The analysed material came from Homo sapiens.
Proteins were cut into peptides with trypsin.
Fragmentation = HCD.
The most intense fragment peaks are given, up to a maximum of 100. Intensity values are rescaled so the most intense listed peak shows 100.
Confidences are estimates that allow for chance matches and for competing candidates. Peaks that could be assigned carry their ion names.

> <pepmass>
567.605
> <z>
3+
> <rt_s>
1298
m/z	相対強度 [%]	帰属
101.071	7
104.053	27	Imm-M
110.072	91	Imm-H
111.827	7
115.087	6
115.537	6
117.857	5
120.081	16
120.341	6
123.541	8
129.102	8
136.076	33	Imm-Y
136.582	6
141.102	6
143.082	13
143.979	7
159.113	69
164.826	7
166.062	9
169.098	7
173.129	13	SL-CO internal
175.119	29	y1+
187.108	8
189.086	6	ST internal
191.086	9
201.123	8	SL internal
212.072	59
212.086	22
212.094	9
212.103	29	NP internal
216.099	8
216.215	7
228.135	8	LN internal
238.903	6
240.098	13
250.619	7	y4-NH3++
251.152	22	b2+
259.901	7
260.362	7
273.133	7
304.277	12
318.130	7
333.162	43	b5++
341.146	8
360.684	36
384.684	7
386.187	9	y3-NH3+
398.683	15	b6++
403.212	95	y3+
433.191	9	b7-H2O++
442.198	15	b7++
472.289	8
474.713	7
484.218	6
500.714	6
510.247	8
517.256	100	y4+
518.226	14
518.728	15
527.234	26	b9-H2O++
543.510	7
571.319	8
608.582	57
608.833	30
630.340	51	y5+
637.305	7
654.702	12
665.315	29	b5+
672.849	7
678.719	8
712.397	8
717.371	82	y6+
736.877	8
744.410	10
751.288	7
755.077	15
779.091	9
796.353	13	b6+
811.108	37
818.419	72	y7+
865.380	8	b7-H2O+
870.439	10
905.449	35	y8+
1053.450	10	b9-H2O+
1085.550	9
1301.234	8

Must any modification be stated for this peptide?
Nope.

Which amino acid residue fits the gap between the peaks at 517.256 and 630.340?
With a residue mass of 113.084, leucine or isoleucine (L/I) matches the gap of 113.084.

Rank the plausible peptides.
IHHYNMSTSLNPMR, very high, 99%